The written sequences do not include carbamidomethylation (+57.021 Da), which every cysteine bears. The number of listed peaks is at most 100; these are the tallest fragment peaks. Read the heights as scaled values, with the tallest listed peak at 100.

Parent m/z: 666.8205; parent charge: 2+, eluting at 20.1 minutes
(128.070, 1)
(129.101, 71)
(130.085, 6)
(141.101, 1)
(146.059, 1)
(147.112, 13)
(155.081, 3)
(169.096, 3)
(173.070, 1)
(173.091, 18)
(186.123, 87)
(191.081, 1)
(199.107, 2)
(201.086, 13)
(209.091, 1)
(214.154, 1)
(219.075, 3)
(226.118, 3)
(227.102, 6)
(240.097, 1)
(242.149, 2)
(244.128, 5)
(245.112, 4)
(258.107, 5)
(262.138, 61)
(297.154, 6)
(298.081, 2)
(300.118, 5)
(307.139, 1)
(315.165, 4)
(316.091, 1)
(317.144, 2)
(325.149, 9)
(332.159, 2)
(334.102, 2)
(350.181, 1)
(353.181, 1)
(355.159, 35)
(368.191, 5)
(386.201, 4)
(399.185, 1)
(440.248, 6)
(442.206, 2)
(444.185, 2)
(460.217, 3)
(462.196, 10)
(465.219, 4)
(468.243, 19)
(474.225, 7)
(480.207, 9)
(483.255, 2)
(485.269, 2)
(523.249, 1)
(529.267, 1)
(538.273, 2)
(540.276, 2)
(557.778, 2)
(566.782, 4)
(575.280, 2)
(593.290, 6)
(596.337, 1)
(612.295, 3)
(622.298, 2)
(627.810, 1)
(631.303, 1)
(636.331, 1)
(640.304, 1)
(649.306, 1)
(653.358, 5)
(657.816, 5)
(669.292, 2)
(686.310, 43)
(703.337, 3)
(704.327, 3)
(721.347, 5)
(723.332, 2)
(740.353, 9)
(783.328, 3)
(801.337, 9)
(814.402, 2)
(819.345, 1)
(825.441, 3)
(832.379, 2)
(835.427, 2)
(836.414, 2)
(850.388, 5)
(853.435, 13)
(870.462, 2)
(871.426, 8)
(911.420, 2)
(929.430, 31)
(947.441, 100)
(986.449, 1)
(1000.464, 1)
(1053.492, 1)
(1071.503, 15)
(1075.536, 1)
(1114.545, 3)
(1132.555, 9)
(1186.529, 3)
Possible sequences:
#1 AEGKPEQIW(+31.99)DK - highly likely
Modifications: dioxidation on W9 | Theoretical neutral mass: 1331.6357 Da | Mass error: -7.0 ppm | Explained intensity: 88% | Cleavages seen: 10 of 10 | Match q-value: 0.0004 | From protein: Elongation factor Ts (tsf, A5FJI4) | Protein's organism: Flavobacterium johnsoniae
Identified fragments:
y1+	147.112
y2+	262.138
y3+	480.207
y4+	593.290
y5+	721.347
y6+	850.388
y7+	947.441
y7++	474.225
y8+	1075.536
y8++	538.273
y9+	1132.555
y9++	566.782
y10++	631.303
b2+	201.086
b3+	258.107
b4+	386.201
b5+	483.255
b6+	612.295
b7+	740.353
b8+	853.435
b9+	1071.503
b10+	1186.529
y1-H2O+	129.101
y1-NH3+	130.085
y2-H2O+	244.128
y2-NH3+	245.112
y3-H2O+	462.196
y4-H2O+	575.280
y5-H2O+	703.337
y5-NH3+	704.327
y6-H2O+	832.379
y7-H2O+	929.430
y7-H2O++	465.219
y8-H2O++	529.267
y9-H2O+	1114.545
y9-H2O++	557.778
y10-H2O++	622.298
b3-H2O+	240.097
b4-H2O+	368.191
b7-NH3+	723.332
b8-H2O+	835.427
b8-NH3+	836.414
b9-H2O+	1053.492
a2+	173.091
a8+	825.441
prec-H2O++	657.816
int. GK	186.123
int. PE-CO	199.107
int. PE-H2O	209.091
int. QI-CO	214.154
int. PE	227.102
int. QI	242.149
int. EGK-H2O	297.154
int. EGK	315.165
int. IW(+31.99)	332.159
int. W(+31.99)D	334.102
int. PEQ	355.159
int. QIW(+31.99)	460.217
int. PEQI	468.243
int. PEQIW(+31.99)	686.310
int. PEQIW(+31.99)D	801.337

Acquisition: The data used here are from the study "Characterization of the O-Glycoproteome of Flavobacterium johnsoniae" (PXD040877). This one is from Flavobacterium johnsoniae UW101. Conditions of this sample: strain: UW101; material: soluble fraction; extract: SDS-PAGE gel bands, trypsin digest. Peptides were generated by digestion with trypsin. Instrument used: Orbitrap Fusion Lumos.